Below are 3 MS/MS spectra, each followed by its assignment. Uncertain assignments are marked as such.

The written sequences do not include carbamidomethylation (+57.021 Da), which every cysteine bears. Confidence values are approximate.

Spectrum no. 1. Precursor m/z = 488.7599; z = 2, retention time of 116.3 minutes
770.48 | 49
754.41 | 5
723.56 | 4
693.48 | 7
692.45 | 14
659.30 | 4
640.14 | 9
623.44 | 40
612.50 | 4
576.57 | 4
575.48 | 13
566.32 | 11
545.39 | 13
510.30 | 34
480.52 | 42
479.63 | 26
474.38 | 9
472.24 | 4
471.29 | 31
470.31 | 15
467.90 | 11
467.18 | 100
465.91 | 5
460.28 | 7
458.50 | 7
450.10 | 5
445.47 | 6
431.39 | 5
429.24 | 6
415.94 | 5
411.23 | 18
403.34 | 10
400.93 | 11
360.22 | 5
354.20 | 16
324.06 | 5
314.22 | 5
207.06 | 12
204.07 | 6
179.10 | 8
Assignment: (carb)-YFLVTYK (85%); or something unlisted (15%)
Share of listed intensity explained: 53%; Taxon: Bacillus subtilis
Peak assignments:
770.48 | 49 (y6)
754.41 | 5 (unknown)
723.56 | 4 (unknown)
693.48 | 7 (unknown)
692.45 | 14 (unknown)
659.30 | 4 (unknown)
640.14 | 9 (unknown)
623.44 | 40 (y5)
612.50 | 4 (unknown)
576.57 | 4 (unknown)
575.48 | 13 (unknown)
566.32 | 11 (b4)
545.39 | 13 (unknown)
510.30 | 34 (y4)
480.52 | 42 (unknown)
479.63 | 26 (precursor-H2O^2)
474.38 | 9 (unknown)
472.24 | 4 (unknown)
471.29 | 31 (unknown)
470.31 | 15 (unknown)
467.90 | 11 (unknown)
467.18 | 100 (b3)
465.91 | 5 (unknown)
460.28 | 7 (unknown)
458.50 | 7 (unknown)
450.10 | 5 (unknown)
445.47 | 6 (unknown)
431.39 | 5 (unknown)
429.24 | 6 (unknown)
415.94 | 5 (unknown)
411.23 | 18 (y3)
403.34 | 10 (unknown)
400.93 | 11 (unknown)
360.22 | 5 (unknown)
354.20 | 16 (b2)
324.06 | 5 (unknown)
314.22 | 5 (unknown)
207.06 | 12 (b1)
204.07 | 6 (unknown)
179.10 | 8 (a1)

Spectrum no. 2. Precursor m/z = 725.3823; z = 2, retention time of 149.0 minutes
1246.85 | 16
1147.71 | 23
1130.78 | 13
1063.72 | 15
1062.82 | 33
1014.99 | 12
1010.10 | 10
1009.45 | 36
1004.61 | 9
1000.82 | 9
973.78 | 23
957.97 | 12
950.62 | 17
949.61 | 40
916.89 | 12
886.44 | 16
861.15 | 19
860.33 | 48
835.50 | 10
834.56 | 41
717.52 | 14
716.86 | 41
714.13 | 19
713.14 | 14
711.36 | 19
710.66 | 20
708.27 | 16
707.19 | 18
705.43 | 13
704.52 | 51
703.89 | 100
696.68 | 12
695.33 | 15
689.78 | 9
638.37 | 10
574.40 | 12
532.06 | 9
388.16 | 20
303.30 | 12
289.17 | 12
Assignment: (carb)-MNVIDFLRDVGK (80%); or something unlisted (20%)
Peak assignments:
1246.85 | 16 (b10)
1147.71 | 23 (b9)
1130.78 | 13 (b9-NH3)
1063.72 | 15 (y9+i)
1062.82 | 33 (y9)
1014.99 | 12 (unknown)
1010.10 | 10 (unknown)
1009.45 | 36 (unknown)
1004.61 | 9 (a8)
1000.82 | 9 (unknown)
973.78 | 23 (unknown)
957.97 | 12 (unknown)
950.62 | 17 (y8+i)
949.61 | 40 (y8)
916.89 | 12 (unknown)
886.44 | 16 (unknown)
861.15 | 19 (unknown)
860.33 | 48 (unknown)
835.50 | 10 (y7+i)
834.56 | 41 (y7)
717.52 | 14 (unknown)
716.86 | 41 (precursor-H2O^2)
714.13 | 19 (unknown)
713.14 | 14 (unknown)
711.36 | 19 (unknown)
710.66 | 20 (unknown)
708.27 | 16 (unknown)
707.19 | 18 (unknown)
705.43 | 13 (unknown)
704.52 | 51 (unknown)
703.89 | 100 (unknown)
696.68 | 12 (unknown)
695.33 | 15 (unknown)
689.78 | 9 (unknown)
638.37 | 10 (y11^2)
574.40 | 12 (y5)
532.06 | 9 (y9^2)
388.16 | 20 (b3)
303.30 | 12 (y3)
289.17 | 12 (b2)

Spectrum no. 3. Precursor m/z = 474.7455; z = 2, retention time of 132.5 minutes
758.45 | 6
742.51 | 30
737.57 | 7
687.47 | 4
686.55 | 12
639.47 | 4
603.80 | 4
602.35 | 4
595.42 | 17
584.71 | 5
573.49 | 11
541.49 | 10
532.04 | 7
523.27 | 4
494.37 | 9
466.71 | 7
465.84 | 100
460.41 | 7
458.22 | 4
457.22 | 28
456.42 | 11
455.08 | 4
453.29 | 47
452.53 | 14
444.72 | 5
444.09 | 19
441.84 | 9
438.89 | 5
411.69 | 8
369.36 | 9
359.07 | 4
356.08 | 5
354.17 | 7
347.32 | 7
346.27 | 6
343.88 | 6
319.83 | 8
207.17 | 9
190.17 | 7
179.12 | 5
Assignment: (carb)-YFTFLSK (85%); or something unlisted (15%)
Share of listed intensity explained: 39%; Taxon: Bacillus subtilis
Peak assignments:
758.45 | 6 (unknown)
742.51 | 30 (y6)
737.57 | 7 (unknown)
687.47 | 4 (unknown)
686.55 | 12 (unknown)
639.47 | 4 (unknown)
603.80 | 4 (unknown)
602.35 | 4 (b4)
595.42 | 17 (y5)
584.71 | 5 (unknown)
573.49 | 11 (unknown)
541.49 | 10 (unknown)
532.04 | 7 (unknown)
523.27 | 4 (unknown)
494.37 | 9 (y4)
466.71 | 7 (unknown)
465.84 | 100 (precursor-H2O^2)
460.41 | 7 (unknown)
458.22 | 4 (unknown)
457.22 | 28 (unknown)
456.42 | 11 (unknown)
455.08 | 4 (unknown)
453.29 | 47 (unknown)
452.53 | 14 (unknown)
444.72 | 5 (unknown)
444.09 | 19 (unknown)
441.84 | 9 (unknown)
438.89 | 5 (unknown)
411.69 | 8 (unknown)
369.36 | 9 (unknown)
359.07 | 4 (unknown)
356.08 | 5 (unknown)
354.17 | 7 (b2)
347.32 | 7 (y3)
346.27 | 6 (unknown)
343.88 | 6 (unknown)
319.83 | 8 (unknown)
207.17 | 9 (b1)
190.17 | 7 (unknown)
179.12 | 5 (a1)

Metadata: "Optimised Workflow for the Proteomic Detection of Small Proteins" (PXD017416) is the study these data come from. The biological source of the sample is Bacillus subtilis subsp. subtilis str. 168. Cells sonicated; optional small-protein enrichment on 8.5 nm pore styrene-divinylbenzene resin; TCEP/iodoacetamide; digestion with trypsin, Lys-C or Arg-C (RapiGest in main experiment); C18 tips; nanoLC C18 20 cm; top20 CID on Orbitrap Elite or top10 HCD on Q Exactive. Sample details: strain: 168 trp+; material: cells; extract: Lys-C digest; method: LTQ Orbitrap Elite, CID. Proteins were cut into peptides with trypsin. Tandem mass spectra were obtained by CID. MS2 resolution: low (0.5 m/z tolerance).